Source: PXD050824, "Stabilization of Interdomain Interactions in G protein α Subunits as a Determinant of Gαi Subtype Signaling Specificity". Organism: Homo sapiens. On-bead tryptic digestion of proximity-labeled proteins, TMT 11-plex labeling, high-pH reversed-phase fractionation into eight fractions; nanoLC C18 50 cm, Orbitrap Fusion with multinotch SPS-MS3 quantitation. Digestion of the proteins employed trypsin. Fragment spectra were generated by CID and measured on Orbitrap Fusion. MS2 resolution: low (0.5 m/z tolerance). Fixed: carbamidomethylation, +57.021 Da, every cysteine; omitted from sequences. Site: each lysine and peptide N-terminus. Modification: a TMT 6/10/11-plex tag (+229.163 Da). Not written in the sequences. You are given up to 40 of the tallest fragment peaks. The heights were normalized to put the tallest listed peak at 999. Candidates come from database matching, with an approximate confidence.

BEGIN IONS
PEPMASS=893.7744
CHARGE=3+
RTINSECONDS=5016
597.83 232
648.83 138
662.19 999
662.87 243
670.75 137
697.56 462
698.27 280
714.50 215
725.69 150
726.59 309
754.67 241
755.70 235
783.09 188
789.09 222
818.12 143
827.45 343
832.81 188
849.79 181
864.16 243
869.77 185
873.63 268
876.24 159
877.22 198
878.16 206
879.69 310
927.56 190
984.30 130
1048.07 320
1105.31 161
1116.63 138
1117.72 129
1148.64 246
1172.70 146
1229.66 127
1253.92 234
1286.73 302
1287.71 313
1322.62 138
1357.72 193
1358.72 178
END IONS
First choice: RFPSTGSCAEAGGGSNSLQNSPIR - 0.90
Mass error: -0.7 ppm | Explained intensity: 37% | Protein's organism: Homo sapiens | Observed mass: 2678.301 Da
Labelled peaks:
- b10^2, 662.19
- b11^2, 697.56
- y6, 714.50
- b13^2, 754.67
- b14^2, 783.09
- y7, 827.45
- y11, 1172.70
- y12, 1229.66
- y13, 1286.73
- b10, 1322.62
- y14, 1357.72
- y14 isotope, 1358.72